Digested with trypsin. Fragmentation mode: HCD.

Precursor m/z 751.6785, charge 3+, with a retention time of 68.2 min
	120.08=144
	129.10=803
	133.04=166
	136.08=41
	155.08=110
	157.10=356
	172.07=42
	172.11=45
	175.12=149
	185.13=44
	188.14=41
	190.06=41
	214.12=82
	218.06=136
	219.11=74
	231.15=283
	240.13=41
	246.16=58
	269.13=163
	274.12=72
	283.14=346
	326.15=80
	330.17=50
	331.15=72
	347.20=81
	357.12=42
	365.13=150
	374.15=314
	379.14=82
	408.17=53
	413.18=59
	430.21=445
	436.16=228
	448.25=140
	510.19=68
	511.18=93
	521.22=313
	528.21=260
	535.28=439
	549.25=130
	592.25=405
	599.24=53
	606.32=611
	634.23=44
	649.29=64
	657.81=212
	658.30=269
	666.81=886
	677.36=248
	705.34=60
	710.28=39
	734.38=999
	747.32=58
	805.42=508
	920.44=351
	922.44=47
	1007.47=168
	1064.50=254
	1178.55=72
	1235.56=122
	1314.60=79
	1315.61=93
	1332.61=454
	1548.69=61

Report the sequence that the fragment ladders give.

The 3+ precursor at m/z 751.6785 corresponds to a neutral mass of 2252.014 Da.

The y ladder begins at 19.018 (water plus a proton) and is read from the C-terminus:
y1 175.12: +156.10 = R
y2 246.16: +71.04 = A
y3 347.20: +101.04 = T
y4 448.25: +101.05 = T
y5 535.28: +87.03 = S
y6 606.32: +71.04 = A
y7 677.36: +71.04 = A
y8 734.38: +57.02 = G
y9 805.42: +71.04 = A
y10 920.44: +115.02 = D
y11 1007.47: +87.03 = S
y12 1064.50: +57.03 = G
y13 1178.55: +114.05 = N
y14 1235.56: +57.01 = G
y15 1332.61: +97.05 = P
y17 1548.69: +216.08 = a gap that may be D + T, or E + S (this step gives no order)
Interval from the last y ion to the full peptide (MH+): 704.33 = a gap, left open

b series, N-terminal residue first, counted from a proton (1.007):
b(n) 157.10: +156.09 = a gap that may be R, or G + V (this step gives no order)
b(n) 214.12: +57.02 = G
b(n) 374.15: +160.03 = C(+57.02)
b(n) 521.22: +147.07 = F
b(n) 592.25: +71.03 = A
b(n) 705.34: +113.09 = L/I

These steps get as far as {156.09}GC(cam)FAL{216.08}PGNGSDAGAASTTAR, leaving the gaps open. I and L are not distinguished.

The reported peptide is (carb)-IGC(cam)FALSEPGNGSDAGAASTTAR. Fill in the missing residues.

(carb)-I weighs 156.090, for the gap of 156.09.
SE weighs 216.075, for the gap of 216.08.
Total: 2252.013 Da calculated, 2252.014 Da from the precursor.

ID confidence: very strong
Annotation: 120.08 is immonium F | 129.10 is a_1 | 133.04 is immonium C(cam) | 155.08 is internal-PG | 157.10 is b_1 | 172.07 is internal-GN | 175.12 is y_1 | 185.13 is internal-AL | 190.06 is internal-GC(cam)-CO | 214.12 is b_2 | 218.06 is internal-GC(cam) | 219.11 is internal-FA | 246.16 is y_2 | 269.13 is internal-PGN | 326.15 is internal-PGNG | 330.17 is y_3-NH3 | 347.20 is y_3 | 365.13 is internal-GC(cam)F | 374.15 is b_3 | 379.14 is internal-C(cam)FA | 413.18 is internal-PGNGS | 436.16 is internal-GC(cam)FA | 448.25 is y_4 | 521.22 is b_4 | 528.21 is internal-PGNGSD | 535.28 is y_5 | 592.25 is b_5 | 606.32 is y_6 | 657.81 is y_15-H2O^2 | 658.30 is y_15-NH3^2 | 666.81 is y_15^2 | 677.36 is y_7 | 705.34 is b_6 | 734.38 is y_8 | 805.42 is y_9 | 920.44 is y_10 | 1007.47 is y_11 | 1064.50 is y_12 | 1178.55 is y_13 | 1235.56 is y_14 | 1314.60 is y_15-H2O | 1315.61 is y_15-H2O isotope | 1332.61 is y_15 | 1548.69 is y_17